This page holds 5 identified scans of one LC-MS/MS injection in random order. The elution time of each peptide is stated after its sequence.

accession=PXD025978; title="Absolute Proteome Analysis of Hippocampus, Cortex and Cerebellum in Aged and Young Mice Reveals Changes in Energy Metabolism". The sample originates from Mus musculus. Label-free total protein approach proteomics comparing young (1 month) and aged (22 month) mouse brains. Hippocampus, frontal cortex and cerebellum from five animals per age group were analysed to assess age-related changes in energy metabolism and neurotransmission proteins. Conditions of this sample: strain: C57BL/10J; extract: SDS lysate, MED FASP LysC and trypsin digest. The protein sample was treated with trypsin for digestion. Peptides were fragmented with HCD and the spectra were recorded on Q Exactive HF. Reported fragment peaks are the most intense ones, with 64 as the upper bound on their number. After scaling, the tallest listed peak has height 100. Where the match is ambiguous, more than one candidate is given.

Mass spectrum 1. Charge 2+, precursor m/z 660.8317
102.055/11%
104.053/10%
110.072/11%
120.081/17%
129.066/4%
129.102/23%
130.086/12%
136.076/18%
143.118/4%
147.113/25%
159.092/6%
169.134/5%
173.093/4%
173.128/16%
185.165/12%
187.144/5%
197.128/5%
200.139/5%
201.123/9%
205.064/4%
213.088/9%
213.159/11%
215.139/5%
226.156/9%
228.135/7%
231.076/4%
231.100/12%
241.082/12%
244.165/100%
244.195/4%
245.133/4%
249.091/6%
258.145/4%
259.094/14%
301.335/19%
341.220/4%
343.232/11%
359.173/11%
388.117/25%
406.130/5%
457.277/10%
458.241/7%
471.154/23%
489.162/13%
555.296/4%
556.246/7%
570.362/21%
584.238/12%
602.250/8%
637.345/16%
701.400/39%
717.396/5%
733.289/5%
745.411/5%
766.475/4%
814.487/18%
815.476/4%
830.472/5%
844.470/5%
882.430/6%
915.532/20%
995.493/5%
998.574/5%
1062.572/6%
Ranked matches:
1. EEM(+15.99)TLMLNVPK (confidence 99%)
Fragment annotation:
* 102.055 = a1
* 104.053 = immonium M
* 129.102 = y1-H2O
* 130.086 = y1-NH3
* 147.113 = y1
* 169.134 = internal-VP-CO
* 187.144 = internal-TL-CO
* 197.128 = internal-VP
* 200.139 = internal-LN-CO
* 215.139 = internal-TL
* 226.156 = y2-H2O
* 228.135 = internal-LN
* 231.100 = a2
* 241.082 = b2-H2O
* 244.165 = y2
* 245.133 = internal-LM
* 249.091 = internal-M(+15.99)T
* 259.094 = b2
* 343.232 = y3
* 359.173 = internal-MLN
* 388.117 = b3-H2O
* 406.130 = b3
* 457.277 = y4
* 458.241 = internal-MLNV
* 489.162 = b4-H2O
* 570.362 = y5
* 602.250 = b5-H2O
* 701.400 = y6
* 733.289 = b6-H2O
* 814.487 = y7
* 915.532 = y8
* 998.574 = y9-CH4SO
* 1062.572 = y9
RT (min): 85.7

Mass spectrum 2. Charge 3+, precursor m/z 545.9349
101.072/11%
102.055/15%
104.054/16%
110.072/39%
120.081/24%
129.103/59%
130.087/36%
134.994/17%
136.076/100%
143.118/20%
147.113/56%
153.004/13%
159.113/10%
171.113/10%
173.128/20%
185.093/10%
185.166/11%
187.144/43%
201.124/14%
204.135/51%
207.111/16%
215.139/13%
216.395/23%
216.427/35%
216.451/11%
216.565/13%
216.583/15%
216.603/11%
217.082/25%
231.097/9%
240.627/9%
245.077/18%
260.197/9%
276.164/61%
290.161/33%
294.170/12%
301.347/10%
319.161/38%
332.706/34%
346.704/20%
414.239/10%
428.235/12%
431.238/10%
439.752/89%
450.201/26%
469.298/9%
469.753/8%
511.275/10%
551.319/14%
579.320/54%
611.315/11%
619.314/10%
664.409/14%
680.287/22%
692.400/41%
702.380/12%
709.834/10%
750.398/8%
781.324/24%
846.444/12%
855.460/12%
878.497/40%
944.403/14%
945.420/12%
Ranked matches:
1. HRWVIYTTEMN(+0.98)GK (confidence 99%)
Fragment annotation:
* 102.055 = immonium E
* 104.054 = immonium M
* 110.072 = immonium H
* 129.103 = y1-H2O
* 130.087 = y1-NH3
* 136.076 = immonium Y
* 147.113 = y1
* 204.135 = y2
* 231.097 = internal-TE
* 240.627 = b3^2
* 290.161 = b4^2
* 294.170 = b2
* 319.161 = y3
* 346.704 = b5^2
* 428.235 = b6^2
* 450.201 = y4
* 469.753 = b7-H2O^2
* 551.319 = a4
* 579.320 = b4
* 664.409 = a5
* 680.287 = y6
* 692.400 = b5
* 855.460 = b6
* 944.403 = y8
RT (min): 52.6

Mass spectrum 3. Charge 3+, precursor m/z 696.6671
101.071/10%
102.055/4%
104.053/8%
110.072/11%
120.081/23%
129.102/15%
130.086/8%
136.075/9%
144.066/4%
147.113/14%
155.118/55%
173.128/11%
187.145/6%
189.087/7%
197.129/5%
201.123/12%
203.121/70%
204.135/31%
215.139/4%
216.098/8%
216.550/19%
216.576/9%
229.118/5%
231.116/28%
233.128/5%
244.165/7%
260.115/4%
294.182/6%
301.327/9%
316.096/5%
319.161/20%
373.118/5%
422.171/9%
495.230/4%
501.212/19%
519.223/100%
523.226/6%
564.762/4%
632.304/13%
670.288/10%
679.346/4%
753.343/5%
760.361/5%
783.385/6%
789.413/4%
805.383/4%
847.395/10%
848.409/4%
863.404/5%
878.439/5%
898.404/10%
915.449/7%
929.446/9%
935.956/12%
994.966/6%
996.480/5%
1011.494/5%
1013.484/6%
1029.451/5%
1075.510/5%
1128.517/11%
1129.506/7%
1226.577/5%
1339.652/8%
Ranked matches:
1. VMAEANHFIDLSQIPCN(+0.98)GK (confidence 99%)
Fragment annotation:
* 101.071 = immonium Q
* 102.055 = immonium E
* 104.053 = immonium M
* 110.072 = immonium H
* 120.081 = immonium F
* 129.102 = y1-H2O
* 130.086 = y1-NH3
* 147.113 = y1
* 173.128 = internal-LS-CO
* 201.123 = internal-LS
* 203.121 = a2
* 204.135 = y2
* 216.098 = internal-SQ
* 229.118 = internal-ID
* 231.116 = b2
* 260.115 = y5^2
* 316.096 = internal-PCN(+0.98)
* 319.161 = y3
* 373.118 = internal-PCN(+0.98)G
* 422.171 = y4
* 519.223 = y5
* 564.762 = b10^2
* 632.304 = y6
* 753.343 = b7
* 760.361 = y7
* 847.395 = y8
* 929.446 = y17^2
* 994.966 = y18^2
* 1013.484 = b9
* 1075.510 = y10
* 1128.517 = b10
RT (min): 86.7

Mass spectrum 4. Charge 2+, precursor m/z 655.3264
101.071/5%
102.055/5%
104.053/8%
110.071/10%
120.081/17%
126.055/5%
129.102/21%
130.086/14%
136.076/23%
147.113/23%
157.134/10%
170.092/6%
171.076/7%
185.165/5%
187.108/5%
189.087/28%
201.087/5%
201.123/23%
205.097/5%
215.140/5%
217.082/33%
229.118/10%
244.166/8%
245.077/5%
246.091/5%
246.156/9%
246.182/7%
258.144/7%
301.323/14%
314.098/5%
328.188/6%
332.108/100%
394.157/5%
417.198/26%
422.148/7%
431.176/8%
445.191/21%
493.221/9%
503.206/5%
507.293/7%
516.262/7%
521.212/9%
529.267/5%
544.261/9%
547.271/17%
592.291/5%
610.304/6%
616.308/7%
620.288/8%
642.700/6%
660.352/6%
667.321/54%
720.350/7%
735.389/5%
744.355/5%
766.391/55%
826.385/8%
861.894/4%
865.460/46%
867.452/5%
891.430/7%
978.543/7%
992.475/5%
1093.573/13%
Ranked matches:
1. SEDIVVGCGGFVK (confidence 99%)
Fragment annotation:
* 102.055 = immonium E
* 120.081 = immonium F
* 129.102 = y1-H2O
* 130.086 = y1-NH3
* 147.113 = y1
* 189.087 = a2
* 201.123 = internal-DI-CO
* 205.097 = internal-GF
* 217.082 = b2
* 229.118 = internal-DI
* 245.077 = internal-ED
* 246.182 = y2
* 314.098 = b3-H2O
* 328.188 = internal-DIV
* 332.108 = b3
* 417.198 = a4
* 445.191 = b4
* 507.293 = y5
* 516.262 = a5
* 544.261 = b5
* 610.304 = y6
* 667.321 = y7
* 766.391 = y8
* 865.460 = y9
* 978.543 = y10
* 1093.573 = y11
RT (min): 76.2

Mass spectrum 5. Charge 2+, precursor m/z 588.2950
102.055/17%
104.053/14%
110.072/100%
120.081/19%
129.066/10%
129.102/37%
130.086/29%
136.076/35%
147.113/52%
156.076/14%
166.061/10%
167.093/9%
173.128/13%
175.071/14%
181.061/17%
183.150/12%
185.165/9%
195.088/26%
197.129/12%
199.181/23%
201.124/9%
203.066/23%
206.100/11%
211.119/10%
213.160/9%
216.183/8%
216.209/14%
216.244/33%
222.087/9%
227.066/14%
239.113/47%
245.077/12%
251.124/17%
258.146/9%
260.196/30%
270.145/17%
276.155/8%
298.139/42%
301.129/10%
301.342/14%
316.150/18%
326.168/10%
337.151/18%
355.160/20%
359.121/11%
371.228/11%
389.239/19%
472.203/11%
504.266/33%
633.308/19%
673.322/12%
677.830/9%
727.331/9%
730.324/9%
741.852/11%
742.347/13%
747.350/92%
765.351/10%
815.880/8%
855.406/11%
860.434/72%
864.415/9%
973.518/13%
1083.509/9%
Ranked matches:
1. N(+0.98)SLLNEDLEK (confidence 98%)
Fragment annotation:
* 102.055 = immonium E
* 129.102 = y1-H2O
* 130.086 = y1-NH3
* 147.113 = y1
* 175.071 = a2
* 203.066 = b2
* 258.146 = y2-H2O
* 276.155 = y2
* 298.139 = b3-H2O
* 316.150 = b3
* 359.121 = internal-NED
* 371.228 = y3-H2O
* 389.239 = y3
* 472.203 = internal-LNED
* 504.266 = y4
* 633.308 = y5
* 730.324 = y6-NH3
* 747.350 = y6
* 860.434 = y7
* 973.518 = y8
RT (min): 66.1